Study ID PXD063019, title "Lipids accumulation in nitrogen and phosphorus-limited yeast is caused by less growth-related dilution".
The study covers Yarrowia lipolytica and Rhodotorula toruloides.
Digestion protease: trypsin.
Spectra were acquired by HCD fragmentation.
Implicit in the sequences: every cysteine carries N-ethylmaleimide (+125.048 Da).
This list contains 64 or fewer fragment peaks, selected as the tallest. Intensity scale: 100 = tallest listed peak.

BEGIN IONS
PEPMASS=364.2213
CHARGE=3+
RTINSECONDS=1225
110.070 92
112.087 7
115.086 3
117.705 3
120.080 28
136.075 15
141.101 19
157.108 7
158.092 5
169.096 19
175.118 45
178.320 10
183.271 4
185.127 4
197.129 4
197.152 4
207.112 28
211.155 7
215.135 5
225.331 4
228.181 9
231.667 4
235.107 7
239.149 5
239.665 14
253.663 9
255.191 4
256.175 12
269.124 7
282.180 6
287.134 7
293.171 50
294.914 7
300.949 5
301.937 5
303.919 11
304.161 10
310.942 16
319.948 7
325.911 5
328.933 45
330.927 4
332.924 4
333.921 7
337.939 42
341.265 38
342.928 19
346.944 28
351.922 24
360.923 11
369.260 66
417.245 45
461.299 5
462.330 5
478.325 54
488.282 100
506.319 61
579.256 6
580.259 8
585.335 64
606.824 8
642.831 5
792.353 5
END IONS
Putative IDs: {"RVLHPAIER": 0.65, "RVLHPALER": 0.35}
Peak identities (top candidate): imm H (110.070) | imm R-NH3 (112.087) | b2-NH3 2+ (120.080) | int(PA-CO) (141.101) | y1-H2O (157.108) | y1-NH3 (158.092) | int(PA) (169.096) | y1 (175.118) | int(AI) (185.127) | a2 (228.181) | b2-NH3 (239.149) | b4 2+ (253.663) | b2 (256.175) | int(PAI) (282.180) | y2-NH3 (287.134) | y5 2+ (293.171) | y2 (304.161) | a3 (341.265) | b3 (369.260) | y3 (417.245) | a4 (478.325) | y4 (488.282) | b4 (506.319) | y5 (585.335)